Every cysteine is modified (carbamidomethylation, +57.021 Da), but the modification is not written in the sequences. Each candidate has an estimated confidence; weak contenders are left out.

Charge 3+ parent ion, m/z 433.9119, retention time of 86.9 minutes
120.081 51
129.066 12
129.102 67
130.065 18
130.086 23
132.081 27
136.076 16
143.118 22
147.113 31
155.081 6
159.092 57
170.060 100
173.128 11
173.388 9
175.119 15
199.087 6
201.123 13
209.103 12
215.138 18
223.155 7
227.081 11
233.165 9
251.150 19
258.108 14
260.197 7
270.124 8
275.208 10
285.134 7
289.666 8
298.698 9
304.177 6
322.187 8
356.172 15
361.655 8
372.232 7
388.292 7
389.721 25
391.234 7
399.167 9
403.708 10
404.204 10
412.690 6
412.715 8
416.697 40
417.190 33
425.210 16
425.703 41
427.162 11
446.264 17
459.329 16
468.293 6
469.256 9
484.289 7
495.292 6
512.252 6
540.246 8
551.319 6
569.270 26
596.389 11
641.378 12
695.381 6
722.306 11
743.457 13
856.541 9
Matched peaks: y1 at 147.113 | y2 at 275.208 | y3 at 388.292 | y4 at 459.329 | y5 at 596.389 | y5 2+ at 298.698 | y6 at 743.457 | y6 2+ at 372.232 | y7 at 856.541 | y1-H2O at 129.102 | y1-NH3 at 130.086 | y8-H2O 2+ at 484.289 | int. GAE at 258.108 | int. HAL at 322.187 | int. FHA at 356.172 | int. IFHA at 469.256 | F immonium at 120.081 | W immonium at 159.092
Rank 1: WGAEIFHALKK (confidence 99%)
Modifications: none
Calculated monoisotopic mass: 1298.7135 Da
Backbone bonds with an ion: 7 of 10
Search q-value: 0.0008
Observed mass: 1298.714 Da
Residues whose order the peaks leave open: W1-E4

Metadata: The sample: organism: human gut microbiota; material: fecal microbes (stool). Enzyme: trypsin. The mass spectrometer used was Orbitrap Fusion, with HCD as the fragmentation method.